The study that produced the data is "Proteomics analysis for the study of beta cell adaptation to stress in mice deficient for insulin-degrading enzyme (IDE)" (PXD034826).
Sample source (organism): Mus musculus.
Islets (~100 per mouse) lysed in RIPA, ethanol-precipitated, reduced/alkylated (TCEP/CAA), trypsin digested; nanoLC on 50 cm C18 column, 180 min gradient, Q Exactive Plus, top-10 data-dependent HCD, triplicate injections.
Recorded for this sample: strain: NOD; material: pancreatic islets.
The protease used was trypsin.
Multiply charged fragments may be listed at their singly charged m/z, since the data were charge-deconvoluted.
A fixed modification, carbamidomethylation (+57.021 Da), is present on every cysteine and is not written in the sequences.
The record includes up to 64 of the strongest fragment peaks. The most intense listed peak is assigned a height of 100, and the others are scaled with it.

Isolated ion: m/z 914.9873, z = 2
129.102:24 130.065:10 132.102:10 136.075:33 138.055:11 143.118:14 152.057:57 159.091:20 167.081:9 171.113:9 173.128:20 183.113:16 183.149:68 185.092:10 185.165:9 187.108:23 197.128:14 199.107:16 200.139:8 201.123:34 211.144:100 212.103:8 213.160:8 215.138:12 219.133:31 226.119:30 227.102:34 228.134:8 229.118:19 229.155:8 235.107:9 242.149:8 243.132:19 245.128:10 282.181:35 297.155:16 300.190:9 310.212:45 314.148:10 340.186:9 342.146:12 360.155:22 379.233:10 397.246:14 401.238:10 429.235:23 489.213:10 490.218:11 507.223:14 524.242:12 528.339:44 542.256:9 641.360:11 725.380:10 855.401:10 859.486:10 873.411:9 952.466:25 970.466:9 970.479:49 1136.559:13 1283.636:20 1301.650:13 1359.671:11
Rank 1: VTVEPQASGTPSFPLVSL
How sure: 0.90
Modified residues: none
Formula: C83H133N19O27
Backbone bonds with an ion: 8 of 17
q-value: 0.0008
Species: Mus musculus
Measured neutral mass: 1827.960 Da
Cleavage: one end was not made by the enzyme
Fragment matches: b(10) = 970.479; internal-PLV = 310.212; y(5) = 528.339; b(3)-H2O = 282.181; b(2) = 201.123; y(2) = 219.133; b(10)-H2O = 952.466; b(4) = 429.235; b(13)-H2O = 1283.636; a(2) = 173.128; b(2)-H2O = 183.113; internal-PQA = 297.155; internal-PLVS = 397.246; b(12)-H2O = 1136.559; b(13) = 1301.650; internal-PSFPLV = 641.360; y(8) = 859.486; b(7) = 725.380; a(4) = 401.238; y(1) = 132.102; internal-PQASGT = 542.256; b(3) = 300.190